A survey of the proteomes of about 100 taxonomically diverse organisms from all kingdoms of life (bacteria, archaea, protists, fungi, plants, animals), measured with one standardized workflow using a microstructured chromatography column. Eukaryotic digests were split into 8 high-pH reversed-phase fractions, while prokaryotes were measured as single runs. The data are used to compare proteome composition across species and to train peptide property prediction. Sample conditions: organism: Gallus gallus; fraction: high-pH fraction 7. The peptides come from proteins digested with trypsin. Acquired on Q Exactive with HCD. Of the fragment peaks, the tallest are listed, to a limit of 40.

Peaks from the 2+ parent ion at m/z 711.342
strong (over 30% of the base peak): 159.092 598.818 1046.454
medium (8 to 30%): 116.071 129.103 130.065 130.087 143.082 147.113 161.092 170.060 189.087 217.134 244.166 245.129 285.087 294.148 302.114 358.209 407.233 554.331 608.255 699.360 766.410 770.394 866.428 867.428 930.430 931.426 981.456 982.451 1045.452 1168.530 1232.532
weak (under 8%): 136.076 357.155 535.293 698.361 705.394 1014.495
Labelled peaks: y1-H2O at 129.103; y1-NH3 at 130.087; immonium Y at 136.076; y1 at 147.113; a2 at 217.134; y2 at 244.166; b2 at 245.129; y3 at 358.209; y5 at 554.331; y7 at 766.410; y9 at 1014.495
Proposed peptides:
  PFYTM(ox)PDPVNPK: 99%
Explained intensity: 26%
Bonds covered: 7 of 11
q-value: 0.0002